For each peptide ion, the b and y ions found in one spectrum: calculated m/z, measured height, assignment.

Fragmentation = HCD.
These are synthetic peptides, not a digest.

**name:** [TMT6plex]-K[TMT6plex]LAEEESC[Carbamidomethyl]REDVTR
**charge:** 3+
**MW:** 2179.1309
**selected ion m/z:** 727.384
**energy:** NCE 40
mz  abundance  Annotation
175.119  93.0  y1
276.167  11.0  y2
294.218  10.0  b1^2
350.760  14.0  b2^2
375.235  100.0  y3
386.278  15.0  b3^2
450.800  18.0  b4^2
490.262  19.0  y4
511.738  27.0  y8^2
515.321  15.0  b5^2
576.259  19.0  y9^2
579.842  17.0  b6^2
587.428  19.0  b1
619.305  12.0  y5
623.358  11.0  b7^2
640.780  14.0  y10^2
700.512  8.0  b2
703.374  8.0  b8^2
781.424  10.0  b9^2
797.362  6.0  y13^2
900.592  12.0  b4
903.459  45.0  b11^2

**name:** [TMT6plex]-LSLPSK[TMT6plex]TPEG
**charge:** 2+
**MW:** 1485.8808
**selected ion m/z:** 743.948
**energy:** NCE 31
mz  abundance  Annotation
205.082  1.0  y2
302.135  20.0  y3
343.254  56.0  b1
403.182  5.0  y4
430.286  60.0  b2
472.766  7.0  y7^2
542.860  30.0  b6^2
543.370  100.0  b3
593.384  92.0  b7^2
640.423  2.0  b4
641.910  1.0  b8^2
706.432  46.0  b9^2
727.455  4.0  b5
760.440  5.0  y5
847.472  5.0  y6
944.525  74.0  y7
1057.609  9.0  y8
1084.713  2.0  b6
1144.641  21.0  y9
1185.761  4.0  b7

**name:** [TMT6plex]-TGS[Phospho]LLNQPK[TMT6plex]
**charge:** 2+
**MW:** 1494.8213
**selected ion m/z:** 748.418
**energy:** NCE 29
mz  abundance  Annotation
331.218  11.0  b1
376.276  12.0  y1
388.239  10.0  b2
473.328  100.0  y2
555.238  3.0  b3
601.387  14.0  y3
715.430  29.0  y4
781.406  12.0  b5
828.514  19.0  y5
895.449  10.0  b6
941.598  25.0  y6
1023.507  18.0  b7